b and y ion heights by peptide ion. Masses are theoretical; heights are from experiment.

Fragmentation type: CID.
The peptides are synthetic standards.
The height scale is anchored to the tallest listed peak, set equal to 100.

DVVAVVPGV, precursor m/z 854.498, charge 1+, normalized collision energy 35
272.160 [2] = y3
314.171 [5] = b3
371.229 [6] = y4
385.208 [17] = b4
470.297 [1] = y5
484.277 [49] = b5
541.334 [1] = y6
583.345 [100] = b6
640.403 [1] = y7
680.398 [2] = b7
737.419 [7] = b8
739.471 [1] = y8

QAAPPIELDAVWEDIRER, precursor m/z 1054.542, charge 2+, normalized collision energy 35
304.162 [1] = y2
368.193 [1] = b4
460.263 [2] = y3
573.347 [68] = y4
578.330 [4] = b6
587.304 [68] = y9++
688.374 [23] = y5
701.360 [21] = y11++
707.372 [17] = b7
765.881 [6] = y12++
817.416 [9] = y6
820.456 [11] = b8
822.423 [2] = y13++
870.949 [7] = y14++
902.965 [8] = b16++
919.476 [88] = y15++
935.483 [17] = b9
954.994 [36] = y16++
967.486 [19] = b17++
990.513 [45] = y17++
1003.496 [27] = y7
1006.520 [12] = b10
1102.564 [4] = y8
1105.589 [6] = b11
1173.601 [100] = y9
1288.628 [9] = y10
1291.668 [3] = b12
1401.712 [11] = y11
1420.711 [6] = b13
1530.755 [2] = y12
1535.738 [7] = b14
1648.822 [2] = b15
1740.891 [1] = y14
1804.923 [2] = b16
1837.944 [3] = y15
1933.965 [5] = b17

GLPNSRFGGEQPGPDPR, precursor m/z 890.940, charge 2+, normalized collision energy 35
272.172 [23] = y2
382.208 [1] = b4
387.199 [1] = y3
415.219 [1] = b8++
443.730 [1] = b9++
448.217 [1] = y8++
469.241 [1] = b5
484.251 [1] = y4
505.239 [1] = y10++
508.251 [1] = b10++
541.273 [1] = y5
572.281 [1] = b11++
625.342 [2] = b6
638.326 [4] = y6
649.318 [2] = b13++
656.823 [1] = y12++
755.358 [1] = b15++
757.361 [1] = y14++
766.384 [5] = y7
772.410 [2] = b7
805.887 [1] = y15++
829.432 [2] = b8
862.429 [2] = y16++
952.448 [1] = y9
1009.470 [1] = y10
1015.496 [9] = b10
1143.554 [4] = b11
1156.538 [3] = y11
1240.607 [1] = b12
1297.628 [1] = b13
1312.639 [1] = y12
1394.681 [1] = b14
1399.671 [1] = y13
1509.708 [100] = b15
1513.714 [1] = y14
1606.761 [1] = b16

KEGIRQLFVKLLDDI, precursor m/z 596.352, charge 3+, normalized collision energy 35
247.129 [3] = y2
258.145 [1] = b2
292.679 [1] = b5++
356.709 [5] = b6++
362.156 [3] = y3
408.247 [5] = y7++
413.251 [4] = b7++
428.250 [1] = b4
475.240 [5] = y4
481.781 [8] = y8++
486.785 [6] = b8++
536.319 [8] = b9++
538.324 [7] = y9++
584.352 [12] = b5
588.324 [19] = y5
600.367 [1] = b10++
602.353 [1] = y10++
656.909 [6] = b11++
680.403 [2] = y11++
712.410 [1] = b6
713.451 [17] = b12++
716.419 [6] = y6
736.945 [1] = y12++
765.456 [41] = y13++
770.964 [12] = b13++
815.487 [6] = y7
825.494 [1] = b7
828.478 [21] = b14++
829.977 [100] = y14++
962.556 [4] = y8
972.562 [1] = b8
1071.631 [4] = b9
1075.640 [1] = y9
1203.698 [1] = y10